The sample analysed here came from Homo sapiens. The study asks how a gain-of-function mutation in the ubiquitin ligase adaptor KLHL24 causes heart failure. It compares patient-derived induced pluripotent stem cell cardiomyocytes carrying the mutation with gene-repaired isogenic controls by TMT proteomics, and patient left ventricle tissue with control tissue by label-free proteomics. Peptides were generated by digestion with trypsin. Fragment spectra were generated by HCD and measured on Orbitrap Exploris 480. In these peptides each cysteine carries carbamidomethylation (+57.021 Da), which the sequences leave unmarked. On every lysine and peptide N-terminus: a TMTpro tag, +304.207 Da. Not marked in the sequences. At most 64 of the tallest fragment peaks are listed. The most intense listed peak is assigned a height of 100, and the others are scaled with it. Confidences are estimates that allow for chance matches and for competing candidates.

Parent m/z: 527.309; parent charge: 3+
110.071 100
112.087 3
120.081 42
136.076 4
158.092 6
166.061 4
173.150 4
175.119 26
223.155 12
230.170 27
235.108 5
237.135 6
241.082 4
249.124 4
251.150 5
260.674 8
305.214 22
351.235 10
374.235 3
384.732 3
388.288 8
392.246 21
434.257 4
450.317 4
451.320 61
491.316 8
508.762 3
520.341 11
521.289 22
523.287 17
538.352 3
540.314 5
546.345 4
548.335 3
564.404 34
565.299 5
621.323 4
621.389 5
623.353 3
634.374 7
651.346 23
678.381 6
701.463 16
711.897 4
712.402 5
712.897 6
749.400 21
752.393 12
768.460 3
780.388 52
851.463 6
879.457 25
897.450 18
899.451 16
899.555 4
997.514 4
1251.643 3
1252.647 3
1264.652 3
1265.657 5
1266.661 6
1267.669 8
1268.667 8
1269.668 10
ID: SMQEVHIK
Probability: 0.99
Modified residues: only the fixed ones
Formula: C57[13C]14H120N14[15N]4O19S
Share of listed intensity explained: 54%
Backbone bonds with an ion: 7 of 7
Protein match: Zinc finger CCCH domain-containing protein 11A (ZC3H11A, O75152)
Residues: 465-472
Observed mass: 1578.905 Da
Residues whose order the peaks leave open: none
Fragment matches: immonium H 110.07; y1 451.32; b4 780.39; y2 564.40; b5 879.46; b3 651.35; cleaved tag 305.21; b1 392.25; b2 523.29; y3 701.46; a4 752.39; internal-HI-CO 223.16; y3 2+ 351.24; internal-VH 237.14; a5 851.46; internal-HI 251.15; b7 2+ 565.30; b6 2+ 508.76; a3 623.35